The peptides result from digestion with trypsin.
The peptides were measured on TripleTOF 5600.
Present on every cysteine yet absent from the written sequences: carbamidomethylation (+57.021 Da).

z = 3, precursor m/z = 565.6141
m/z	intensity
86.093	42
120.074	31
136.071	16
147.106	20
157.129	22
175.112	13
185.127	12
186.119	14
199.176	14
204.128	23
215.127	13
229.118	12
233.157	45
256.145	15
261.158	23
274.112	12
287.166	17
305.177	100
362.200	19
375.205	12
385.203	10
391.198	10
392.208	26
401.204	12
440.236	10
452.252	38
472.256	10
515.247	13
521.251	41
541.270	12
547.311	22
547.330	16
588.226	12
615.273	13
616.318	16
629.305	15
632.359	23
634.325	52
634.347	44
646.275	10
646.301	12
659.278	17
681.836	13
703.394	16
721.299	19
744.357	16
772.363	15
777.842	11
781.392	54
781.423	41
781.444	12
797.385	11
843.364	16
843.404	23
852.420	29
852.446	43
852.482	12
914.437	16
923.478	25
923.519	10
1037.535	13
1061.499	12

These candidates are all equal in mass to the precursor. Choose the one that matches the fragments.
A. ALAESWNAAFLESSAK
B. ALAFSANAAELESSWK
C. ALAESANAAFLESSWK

Best fit: A
Matched ions (b and y): 14 for A, 1 for B and 2 for C.

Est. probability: 0.99
Fragment annotation: 305.177 -> y3+ | 634.347 -> y6+ | 852.446 -> y8+ | 521.251 -> y5+ | 781.423 -> y7+ | 392.208 -> y4+ | 923.478 -> y9+ | 843.404 -> b8+ | 287.166 -> y3-H2O+ | 616.318 -> y6-H2O+ | 914.437 -> b9+ | 772.363 -> b7+ | 1037.535 -> y10+ | 1061.499 -> b10+ | 185.127 -> b2+ | 401.204 -> internal LAES | 385.203 -> b4+